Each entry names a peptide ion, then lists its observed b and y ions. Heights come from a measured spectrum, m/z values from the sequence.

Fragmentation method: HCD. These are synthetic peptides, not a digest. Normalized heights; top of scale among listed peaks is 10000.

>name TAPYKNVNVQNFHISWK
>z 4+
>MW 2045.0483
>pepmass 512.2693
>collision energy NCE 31
Mz=625.328 | relInt=10000 | label=y15³⁺ / Mz=173.092 | relInt=9102 | label=b2 / Mz=420.224 | relInt=3899 | label=y3 /
Mz=147.113 | relInt=3601 | label=y1 / Mz=807.431 | relInt=3601 | label=y13²⁺ / Mz=533.308 | relInt=3201 | label=y4 /
Mz=931.478 | relInt=3201 | label=y7 / Mz=743.383 | relInt=2800 | label=y12²⁺ / Mz=579.806 | relInt=2600 | label=y9²⁺ /
Mz=670.367 | relInt=2600 | label=y5 / Mz=592.978 | relInt=2300 | label=y14³⁺ / Mz=817.436 | relInt=2300 | label=y6 /
Mz=1059.537 | relInt=2000 | label=y8 / Mz=409.221 | relInt=1899 | label=y6²⁺ / Mz=530.272 | relInt=1899 | label=y8²⁺ /
Mz=636.828 | relInt=1899 | label=y10²⁺ / Mz=333.192 | relInt=1700 | label=y2 / Mz=686.362 | relInt=1700 | label=y11²⁺ /
Mz=538.623 | relInt=1600 | label=y13³⁺ / Mz=466.243 | relInt=1200 | label=y7²⁺ / Mz=888.963 | relInt=1200 | label=y14²⁺ /
Mz=335.687 | relInt=1000 | label=y5²⁺ / Mz=675.346 | relInt=1000 | label=b6 / Mz=1158.605 | relInt=400 | label=y9 /
Mz=1272.648 | relInt=400 | label=y10 / Mz=561.303 | relInt=300 | label=b5 / Mz=386.873 | relInt=200 | label=y9³⁺

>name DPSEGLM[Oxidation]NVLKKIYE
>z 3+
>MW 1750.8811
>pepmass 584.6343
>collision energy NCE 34
Mz=311.124 | relInt=10000 | label=y2 / Mz=662.371 | relInt=9800 | label=y11²⁺ / Mz=770.408 | relInt=7002 | label=y13²⁺ /
Mz=213.087 | relInt=6699 | label=b2 / Mz=793.482 | relInt=4199 | label=y6 / Mz=577.318 | relInt=3899 | label=y9²⁺ /
Mz=148.060 | relInt=3601 | label=y1 / Mz=300.119 | relInt=3501 | label=b3 / Mz=680.398 | relInt=3301 | label=y5 /
Mz=726.892 | relInt=3201 | label=y12²⁺ / Mz=552.303 | relInt=3101 | label=y4 / Mz=633.860 | relInt=1899 | label=y10²⁺ /
Mz=503.800 | relInt=1300 | label=y8²⁺ / Mz=599.267 | relInt=1300 | label=b6 / Mz=1006.593 | relInt=1300 | label=y8 /
Mz=746.303 | relInt=900 | label=b7 / Mz=429.162 | relInt=800 | label=b4 / Mz=892.550 | relInt=800 | label=y7 /
Mz=397.245 | relInt=600 | label=y6²⁺ / Mz=486.183 | relInt=600 | label=b5 / Mz=424.208 | relInt=500 | label=y3 /
Mz=860.345 | relInt=500 | label=b8 / Mz=1153.629 | relInt=500 | label=y9 / Mz=446.779 | relInt=400 | label=y7²⁺ /
Mz=818.934 | relInt=300 | label=y14²⁺ / Mz=340.703 | relInt=200 | label=y5²⁺ / Mz=959.414 | relInt=200 | label=b9

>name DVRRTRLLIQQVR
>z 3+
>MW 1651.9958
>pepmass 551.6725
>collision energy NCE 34
Mz=513.333 | relInt=10000 | label=y8²⁺ / Mz=175.119 | relInt=3386 | label=y1 / Mz=530.305 | relInt=484 | label=y4 /
Mz=392.730 | relInt=323 | label=b6²⁺ / Mz=563.856 | relInt=323 | label=y9²⁺ / Mz=641.907 | relInt=323 | label=y10²⁺ /
Mz=643.389 | relInt=323 | label=y5 / Mz=690.415 | relInt=323 | label=b11²⁺ / Mz=739.949 | relInt=323 | label=b12²⁺ /
Mz=869.557 | relInt=323 | label=y7 / Mz=371.204 | relInt=161 | label=b3 / Mz=756.473 | relInt=161 | label=y6

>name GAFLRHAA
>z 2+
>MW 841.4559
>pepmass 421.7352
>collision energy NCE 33
Mz=567.336 | relInt=10000 | label=y5 / Mz=714.405 | relInt=9399 | label=y6 / Mz=357.706 | relInt=4700 | label=y6²⁺ /
Mz=454.252 | relInt=4700 | label=y4 / Mz=545.319 | relInt=4700 | label=b5 / Mz=341.693 | relInt=3501 | label=b6²⁺ /
Mz=682.378 | relInt=3101 | label=b6 / Mz=161.092 | relInt=2500 | label=y2 / Mz=298.151 | relInt=2300 | label=y3 /
Mz=129.066 | relInt=2100 | label=b2 / Mz=276.134 | relInt=1700 | label=b3 / Mz=393.224 | relInt=1700 | label=y7²⁺ /
Mz=377.211 | relInt=1200 | label=b7²⁺ / Mz=284.172 | relInt=600 | label=y5²⁺ / Mz=389.218 | relInt=200 | label=b4 /
Mz=785.442 | relInt=100 | label=y7

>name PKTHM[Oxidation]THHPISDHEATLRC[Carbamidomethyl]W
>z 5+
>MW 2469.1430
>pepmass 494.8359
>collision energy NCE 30
Mz=735.361 | relInt=10000 | label=y5 / Mz=806.398 | relInt=7402 | label=y6 / Mz=634.313 | relInt=5298 | label=y4 /
Mz=637.783 | relInt=5200 | label=y10²⁺ / Mz=495.570 | relInt=5000 | label=y12³⁺ / Mz=493.735 | relInt=4299 | label=b8²⁺ /
Mz=742.851 | relInt=4099 | label=y12²⁺ / Mz=699.833 | relInt=3899 | label=b12²⁺ / Mz=521.229 | relInt=3501 | label=y3 /
Mz=425.205 | relInt=2300 | label=b7²⁺ / Mz=512.577 | relInt=2300 | label=b13³⁺ / Mz=694.325 | relInt=2200 | label=y11²⁺ /
Mz=536.753 | relInt=1899 | label=y8²⁺ / Mz=935.440 | relInt=1600 | label=y7 / Mz=226.155 | relInt=1400 | label=b2 /
Mz=849.404 | relInt=1100 | label=b7 / Mz=365.128 | relInt=1000 | label=y2 / Mz=555.591 | relInt=1000 | label=b14³⁺ /
Mz=232.634 | relInt=900 | label=b4²⁺ / Mz=669.637 | relInt=900 | label=y16³⁺ / Mz=466.891 | relInt=800 | label=b12³⁺ /
Mz=811.381 | relInt=800 | label=y13²⁺ / Mz=541.256 | relInt=700 | label=y13³⁺ / Mz=468.224 | relInt=600 | label=y7²⁺ /
Mz=327.203 | relInt=500 | label=b3

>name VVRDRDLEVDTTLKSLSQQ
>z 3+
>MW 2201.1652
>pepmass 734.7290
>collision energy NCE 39
Mz=599.315 | relInt=10000 | label=b10²⁺ / Mz=700.362 | relInt=4800 | label=b12²⁺ / Mz=147.076 | relInt=4099 | label=y1 /
Mz=371.204 | relInt=3701 | label=b6²⁺ / Mz=756.904 | relInt=3101 | label=b13²⁺ / Mz=492.267 | relInt=2900 | label=b8²⁺ /
Mz=820.952 | relInt=2100 | label=b14²⁺ / Mz=470.272 | relInt=1600 | label=b4 / Mz=649.839 | relInt=1600 | label=b11²⁺ /
Mz=741.400 | relInt=1200 | label=b6 / Mz=541.801 | relInt=800 | label=b9²⁺ / Mz=275.135 | relInt=400 | label=y2 /
Mz=355.245 | relInt=400 | label=b3 / Mz=562.283 | relInt=400 | label=y5 / Mz=626.373 | relInt=400 | label=b5 /
Mz=1197.622 | relInt=400 | label=b10 / Mz=199.144 | relInt=300 | label=b2

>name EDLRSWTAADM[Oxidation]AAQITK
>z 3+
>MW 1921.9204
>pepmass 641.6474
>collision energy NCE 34
Mz=631.377 | relInt=10000 | label=y6 / Mz=560.340 | relInt=8296 | label=y5 / Mz=248.160 | relInt=7388 | label=y2 /
Mz=147.113 | relInt=7271 | label=y1 / Mz=893.440 | relInt=5000 | label=y8 / Mz=959.458 | relInt=5000 | label=b8 /
Mz=888.421 | relInt=4546 | label=b7 / Mz=361.245 | relInt=3865 | label=y3 / Mz=778.413 | relInt=3181 | label=y7 /
Mz=489.303 | relInt=3069 | label=y4 / Mz=787.373 | relInt=3069 | label=b6 / Mz=964.477 | relInt=2842 | label=y9 /
Mz=1145.522 | relInt=2727 | label=b10 / Mz=1030.495 | relInt=2273 | label=b9 / Mz=1035.514 | relInt=1704 | label=y10 /
Mz=514.262 | relInt=1250 | label=b4 / Mz=601.294 | relInt=1136 | label=b5 / Mz=389.710 | relInt=1023 | label=y7²⁺ /
Mz=447.223 | relInt=1023 | label=y8²⁺ / Mz=444.714 | relInt=909 | label=b7²⁺ / Mz=245.077 | relInt=682 | label=b2 /
Mz=480.233 | relInt=568 | label=b8²⁺ / Mz=897.446 | relInt=568 | label=y16²⁺ / Mz=482.742 | relInt=454 | label=y9²⁺ /
Mz=646.782 | relInt=454 | label=b11²⁺

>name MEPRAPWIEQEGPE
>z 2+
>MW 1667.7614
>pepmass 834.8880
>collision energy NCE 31
Mz=245.113 | relInt=10000 | label=y2 / Mz=302.135 | relInt=4900 | label=y3 / Mz=981.497 | relInt=2000 | label=b8 /
Mz=1367.641 | relInt=2000 | label=b11 / Mz=1424.663 | relInt=2000 | label=b12 / Mz=1110.540 | relInt=1801 | label=b9 /
Mz=431.177 | relInt=1100 | label=y4 / Mz=868.413 | relInt=1100 | label=b7 / Mz=1238.599 | relInt=1100 | label=b10 /
Mz=585.281 | relInt=1000 | label=b5 / Mz=261.090 | relInt=900 | label=b2 / Mz=1408.686 | relInt=800 | label=y12 /
Mz=514.244 | relInt=700 | label=b4 / Mz=704.846 | relInt=700 | label=y12²⁺ / Mz=559.236 | relInt=600 | label=y5 /
Mz=688.278 | relInt=300 | label=y6 / Mz=148.060 | relInt=200 | label=y1 / Mz=491.252 | relInt=200 | label=b8²⁺ /
Mz=682.334 | relInt=200 | label=b6 / Mz=801.362 | relInt=200 | label=y7 / Mz=1084.495 | relInt=200 | label=y9 /
Mz=555.774 | relInt=100 | label=b9²⁺ / Mz=619.803 | relInt=100 | label=b10²⁺

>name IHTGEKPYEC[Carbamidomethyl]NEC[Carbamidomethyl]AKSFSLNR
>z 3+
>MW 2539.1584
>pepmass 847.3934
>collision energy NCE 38
Mz=251.150 | relInt=10000 | label=b2 / Mz=723.378 | relInt=7100 | label=y6 / Mz=851.473 | relInt=2700 | label=y7 /
Mz=922.510 | relInt=2700 | label=y8 / Mz=636.346 | relInt=2400 | label=y5 / Mz=1082.541 | relInt=2400 | label=y9 /
Mz=175.119 | relInt=2200 | label=y1 / Mz=489.278 | relInt=1899 | label=y4 / Mz=1485.657 | relInt=1700 | label=y12 /
Mz=352.198 | relInt=1300 | label=b3 / Mz=1211.584 | relInt=1300 | label=y10 / Mz=1614.700 | relInt=1100 | label=y13 /
Mz=937.912 | relInt=1000 | label=y15²⁺ / Mz=1874.816 | relInt=1000 | label=y15 / Mz=1325.627 | relInt=900 | label=y11 /
Mz=289.162 | relInt=700 | label=y2 / Mz=402.246 | relInt=600 | label=y3 / Mz=538.262 | relInt=500 | label=b5 /
Mz=743.332 | relInt=400 | label=y12²⁺ / Mz=1145.515 | relInt=400 | label=y19²⁺

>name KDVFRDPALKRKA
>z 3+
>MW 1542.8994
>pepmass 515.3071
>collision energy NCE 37
Mz=708.410 | relInt=10000 | label=y12²⁺ / Mz=650.896 | relInt=4299 | label=y11²⁺ / Mz=392.264 | relInt=3999 | label=y7²⁺ /
Mz=783.520 | relInt=3401 | label=y7 / Mz=761.394 | relInt=1899 | label=b6 / Mz=615.430 | relInt=1700 | label=y5 /
Mz=601.362 | relInt=1400 | label=y10²⁺ / Mz=502.346 | relInt=1300 | label=y4 / Mz=686.467 | relInt=1200 | label=y6 /
Mz=663.886 | relInt=900 | label=b11²⁺ / Mz=381.201 | relInt=700 | label=b6²⁺ / Mz=218.150 | relInt=600 | label=y2 /
Mz=244.129 | relInt=300 | label=b2 / Mz=308.219 | relInt=300 | label=y5²⁺ / Mz=343.737 | relInt=300 | label=y6²⁺ /
Mz=374.251 | relInt=300 | label=y3 / Mz=929.484 | relInt=300 | label=b8 / Mz=527.828 | relInt=200 | label=y9²⁺ /
Mz=898.547 | relInt=200 | label=y8 / Mz=1042.568 | relInt=200 | label=b9 / Mz=465.246 | relInt=100 | label=b8²⁺

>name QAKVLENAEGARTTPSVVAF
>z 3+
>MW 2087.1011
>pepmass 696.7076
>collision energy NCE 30
Mz=876.966 | relInt=10000 | label=b17²⁺ / Mz=827.431 | relInt=4800 | label=b16²⁺ / Mz=166.086 | relInt=4700 | label=y1 /
Mz=237.123 | relInt=4099 | label=y2 / Mz=926.500 | relInt=3401 | label=b18²⁺ / Mz=735.389 | relInt=1600 | label=b14²⁺ /
Mz=854.473 | relInt=1000 | label=b8 / Mz=962.018 | relInt=900 | label=b19²⁺ / Mz=427.266 | relInt=500 | label=b4 /
Mz=336.192 | relInt=400 | label=y3 / Mz=669.393 | relInt=400 | label=b6 / Mz=328.198 | relInt=200 | label=b3 /
Mz=392.222 | relInt=200 | label=b7²⁺ / Mz=427.740 | relInt=200 | label=b8²⁺ / Mz=492.261 | relInt=200 | label=b9²⁺ /
Mz=653.344 | relInt=200 | label=y13²⁺ / Mz=783.436 | relInt=200 | label=b7 / Mz=200.103 | relInt=100 | label=b2 /
Mz=619.345 | relInt=100 | label=y6 / Mz=684.865 | relInt=100 | label=b13²⁺ / Mz=983.516 | relInt=100 | label=b9 /
Mz=1469.771 | relInt=100 | label=b14